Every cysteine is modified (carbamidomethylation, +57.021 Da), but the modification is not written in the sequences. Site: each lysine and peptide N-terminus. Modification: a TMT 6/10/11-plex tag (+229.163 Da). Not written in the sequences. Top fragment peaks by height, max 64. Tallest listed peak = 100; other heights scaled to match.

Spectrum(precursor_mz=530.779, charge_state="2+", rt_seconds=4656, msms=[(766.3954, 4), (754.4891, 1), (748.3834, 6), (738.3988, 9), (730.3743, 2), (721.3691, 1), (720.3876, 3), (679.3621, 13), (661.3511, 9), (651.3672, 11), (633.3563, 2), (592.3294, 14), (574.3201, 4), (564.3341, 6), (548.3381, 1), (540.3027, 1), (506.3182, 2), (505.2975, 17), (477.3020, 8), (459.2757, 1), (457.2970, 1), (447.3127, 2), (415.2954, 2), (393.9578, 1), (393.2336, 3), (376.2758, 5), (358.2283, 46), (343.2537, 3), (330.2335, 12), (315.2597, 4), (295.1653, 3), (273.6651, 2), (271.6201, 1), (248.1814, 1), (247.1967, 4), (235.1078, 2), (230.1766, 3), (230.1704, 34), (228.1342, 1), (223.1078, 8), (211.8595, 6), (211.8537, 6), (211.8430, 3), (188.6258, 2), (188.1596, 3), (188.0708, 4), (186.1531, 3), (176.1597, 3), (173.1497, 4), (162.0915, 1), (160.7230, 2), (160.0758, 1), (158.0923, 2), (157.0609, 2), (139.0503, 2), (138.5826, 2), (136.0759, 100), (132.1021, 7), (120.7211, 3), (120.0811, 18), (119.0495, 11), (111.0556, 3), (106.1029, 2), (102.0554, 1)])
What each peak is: 136.0759 [imm Y]; 358.2283 [b1]; 230.1704 [intact tag]; 120.0811 [imm F]; 505.2975 [b2]; 592.3294 [b3]; 679.3621 [b4]; 330.2335 [a1]; 651.3672 [a4]; 738.3988 [a5]; 661.3511 [b4-H2O]; 477.3020 [a2]; 132.1021 [y1]; 564.3341 [a3]; 748.3834 [b5-H2O]; 574.3201 [b3-H2O]; 766.3954 [b5]; 295.1653 [y2]; 235.1078 [int. FS]
Match: QFSSSYL
Match probability: 98%
Modified residues: only the fixed ones
Formula: C46[13C]4H74N9[15N]O15
Calculated mass: 1059.5440 Da
Bonds covered: 6 of 6
Protein: Keratin, type I cytoskeletal 9 (KRT9, P35527)
Protein positions: 5-11
Protein's organism: Homo sapiens
Observed mass: 1059.543 Da
Cleavage: one end was not made by the enzyme
Stretches of unproven order: none

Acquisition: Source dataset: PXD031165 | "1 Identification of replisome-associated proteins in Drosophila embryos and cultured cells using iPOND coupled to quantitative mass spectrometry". The sample is from Drosophila melanogaster. The sample: material: whole embryos; time: 3-5 h after egg laying (post-MZT); extract: iPOND streptavidin pull-down of EdU-labelled nascent chromatin; multiplexed conditions: EdU pulse and thymidine chase replicates. The enzyme used for digestion was trypsin. These are HCD spectra.